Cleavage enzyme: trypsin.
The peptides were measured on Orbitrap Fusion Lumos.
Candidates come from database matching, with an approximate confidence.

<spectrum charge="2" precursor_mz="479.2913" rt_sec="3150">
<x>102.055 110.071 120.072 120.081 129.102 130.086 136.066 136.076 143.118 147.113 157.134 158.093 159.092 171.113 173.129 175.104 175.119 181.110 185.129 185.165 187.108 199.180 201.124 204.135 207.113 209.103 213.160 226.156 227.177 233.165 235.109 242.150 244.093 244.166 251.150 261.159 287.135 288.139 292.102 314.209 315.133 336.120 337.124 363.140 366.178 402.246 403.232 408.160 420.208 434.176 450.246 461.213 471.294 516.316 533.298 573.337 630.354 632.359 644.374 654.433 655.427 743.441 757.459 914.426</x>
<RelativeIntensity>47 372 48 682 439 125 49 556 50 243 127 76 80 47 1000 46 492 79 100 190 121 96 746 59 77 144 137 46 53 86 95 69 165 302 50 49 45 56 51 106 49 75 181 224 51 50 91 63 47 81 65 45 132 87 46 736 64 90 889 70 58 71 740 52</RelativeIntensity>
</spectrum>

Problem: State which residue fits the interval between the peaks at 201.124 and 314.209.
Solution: The match is leucine or isoleucine (L/I): gap 113.085, residue mass 113.084.

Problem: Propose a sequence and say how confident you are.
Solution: SLLAGLLN(deam)R (prob. 98%)

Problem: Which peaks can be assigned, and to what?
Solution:
mz,ion
173.129,a2
644.374,y6
201.124,b2
757.459,y7
573.337,y5
175.119,y1
157.134,int(LA-CO)
314.209,b3
185.129,int(LA)
199.180,int(LL-CO)
403.232,y3
516.316,y4
158.093,y1-NH3
242.150,int(LAG)
227.177,int(LL)
143.118,int(GL-CO)
171.113,int(GL)

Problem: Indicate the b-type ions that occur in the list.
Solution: b2 and b3.

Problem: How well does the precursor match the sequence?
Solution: From the calculated m/z, 479.2900, an error of +2.7 ppm follows.

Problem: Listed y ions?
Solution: y1, y3, y4, y5, y6 and y7.